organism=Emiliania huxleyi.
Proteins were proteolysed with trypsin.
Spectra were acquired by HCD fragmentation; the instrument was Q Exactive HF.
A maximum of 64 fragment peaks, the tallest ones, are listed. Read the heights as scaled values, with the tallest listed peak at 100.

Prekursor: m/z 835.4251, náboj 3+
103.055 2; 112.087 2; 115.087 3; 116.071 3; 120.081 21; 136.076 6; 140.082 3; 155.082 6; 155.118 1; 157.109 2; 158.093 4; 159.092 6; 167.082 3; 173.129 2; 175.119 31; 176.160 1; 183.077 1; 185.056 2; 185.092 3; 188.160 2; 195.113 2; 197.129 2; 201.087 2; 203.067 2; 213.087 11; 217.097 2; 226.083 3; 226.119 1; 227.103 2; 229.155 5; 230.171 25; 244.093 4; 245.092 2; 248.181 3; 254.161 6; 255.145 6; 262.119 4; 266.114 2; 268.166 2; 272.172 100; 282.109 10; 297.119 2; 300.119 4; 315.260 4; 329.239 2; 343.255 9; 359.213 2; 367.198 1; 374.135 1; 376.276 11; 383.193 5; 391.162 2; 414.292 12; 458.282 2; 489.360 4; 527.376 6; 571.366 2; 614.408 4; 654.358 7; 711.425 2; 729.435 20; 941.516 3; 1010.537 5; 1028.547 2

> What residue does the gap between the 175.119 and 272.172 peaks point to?
Spacing 97.053 -> proline (P), residue mass 97.053.

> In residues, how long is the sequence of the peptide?
Peptide length = 21 residues.

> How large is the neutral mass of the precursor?
2503.253 Da, obtained as 3 × (m/z − 1.00728).

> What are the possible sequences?
[TMT6plex]-LAISDPDSIFNEATM[Oxidation]PGLDPR - 99%

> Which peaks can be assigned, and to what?
imm. R-NH3	112.087
imm. F	120.081
int PG	155.082
y1-H2O	157.109
y1-NH3	158.093
y1	175.119
int EA-H2O	183.077
int SD-H2O	185.056
int DP-CO	185.092
int EA	201.087
int SD	203.067
int DP	213.087
int NE-H2O	226.083
intact tag	230.171
int NE	244.093
y2-H2O	254.161
y2-NH3	255.145
int FN	262.119
int PGL	268.166
y2	272.172
int SDP-H2O	282.109
int SDP	300.119
a1	315.260
b1	343.255
int PGLD	383.193
int FNE	391.162
b2	414.292
b3	527.376
b4	614.408
y6	654.358
b5-H2O	711.425
b5	729.435
b7	941.516
b8-H2O	1010.537
b8	1028.547

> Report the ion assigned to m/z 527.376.
At m/z 527.376 the ion is b3, which denotes the first 3 residues (LAI), charge 1+.